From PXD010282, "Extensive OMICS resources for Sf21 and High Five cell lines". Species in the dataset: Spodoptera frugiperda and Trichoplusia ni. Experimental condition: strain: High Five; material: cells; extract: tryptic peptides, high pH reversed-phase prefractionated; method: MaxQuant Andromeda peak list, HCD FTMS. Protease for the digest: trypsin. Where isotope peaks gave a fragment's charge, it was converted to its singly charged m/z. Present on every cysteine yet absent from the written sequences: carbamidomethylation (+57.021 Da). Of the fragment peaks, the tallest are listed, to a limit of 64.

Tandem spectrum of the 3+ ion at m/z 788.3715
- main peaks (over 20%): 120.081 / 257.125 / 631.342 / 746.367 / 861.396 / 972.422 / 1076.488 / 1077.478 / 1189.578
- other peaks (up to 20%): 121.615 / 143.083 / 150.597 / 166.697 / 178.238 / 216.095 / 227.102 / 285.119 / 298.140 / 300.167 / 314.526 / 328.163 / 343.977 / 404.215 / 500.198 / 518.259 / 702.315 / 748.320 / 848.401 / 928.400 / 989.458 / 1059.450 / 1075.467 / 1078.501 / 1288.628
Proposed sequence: AANAPEASDTFVLSQN[+0.9840]DINDAAK
Assignment confidence: 0.99
Mods: deamidation on N16
Formula: C99H155N27O40
Monoisotopic mass: 2362.0925 Da
Precursor error: +0.1 ppm
Cleavages seen: 13 of 22
From protein: Coatomer subunit gamma (LOC113502389, A0A7E5WGA9)
Measured neutral mass: 2362.093 Da
Order taken from the database: P5-T10, D20-K23
Identified fragments: imm F 120.081, b2 143.083, int PE 227.102, b3 257.125, int APE 298.140, a4 300.167, b4 328.163, y4 404.215, int PEASD 500.198, y5 518.259, y6 631.342, y7 746.367, y8 861.396, b10 928.400, y9-NH3 972.422, y9 989.458, y10-NH3 1059.450, b11 1075.467, y10 1076.488, y11 1189.578, y12 1288.628